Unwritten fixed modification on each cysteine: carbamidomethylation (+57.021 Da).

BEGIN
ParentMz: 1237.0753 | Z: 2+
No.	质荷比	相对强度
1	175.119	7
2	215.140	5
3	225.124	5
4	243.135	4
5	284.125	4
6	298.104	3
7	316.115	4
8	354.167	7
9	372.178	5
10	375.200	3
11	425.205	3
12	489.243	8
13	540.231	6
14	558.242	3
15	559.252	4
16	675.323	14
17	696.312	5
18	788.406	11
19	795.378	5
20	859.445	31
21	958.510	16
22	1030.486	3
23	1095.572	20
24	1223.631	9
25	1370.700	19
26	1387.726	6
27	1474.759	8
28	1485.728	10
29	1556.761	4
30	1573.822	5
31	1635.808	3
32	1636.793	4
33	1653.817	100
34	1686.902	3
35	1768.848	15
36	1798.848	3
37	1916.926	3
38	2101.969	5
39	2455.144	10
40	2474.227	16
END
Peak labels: 175.12 is y1, 215.14 is a2, 225.12 is b2-H2O, 243.14 is b2, 284.13 is int DPA, 298.10 is int EAD-H2O, 316.12 is int EAD, 354.17 is b3-H2O, 372.18 is b3, 375.20 is y3, 425.21 is b4-H2O, 489.24 is y4, 540.23 is b5-H2O, 558.24 is b5, 559.25 is int PADFQ, 675.32 is y5, 696.31 is int PADFQH, 788.41 is y6, 859.45 is y7, 958.51 is y8, 1095.57 is y9, 1223.63 is y10, 1370.70 is y11, 1485.73 is y12, 1556.76 is y13, 1635.81 is y14-H2O, 1636.79 is y14-NH3, 1653.82 is y14, 1768.85 is y15, 1798.85 is b16, 2101.97 is y18
Match: ELEADFDPADFQHVALWNAER
Conf.: high, 99%
Calculated monoisotopic mass: 2472.1346 Da
Explained intensity: 85%
Bond coverage: 17 of 20
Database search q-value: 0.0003
Protein match: Histidine N-alpha-methyltransferase (egtD, A0ABY3YV46)
Precursor neutral mass: 2472.136 Da

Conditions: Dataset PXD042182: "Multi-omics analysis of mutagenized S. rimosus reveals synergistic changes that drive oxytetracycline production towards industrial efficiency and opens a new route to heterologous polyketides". Sample species: Streptomyces rimosus subsp. rimosus. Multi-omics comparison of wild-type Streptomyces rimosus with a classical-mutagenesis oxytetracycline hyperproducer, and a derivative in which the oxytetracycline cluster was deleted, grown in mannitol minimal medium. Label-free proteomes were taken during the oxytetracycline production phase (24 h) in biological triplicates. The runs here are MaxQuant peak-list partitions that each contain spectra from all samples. Enzyme: trypsin. The instrument used was Q Exactive HF. Multiply charged fragments may be listed at their singly charged m/z, since the data were charge-deconvoluted.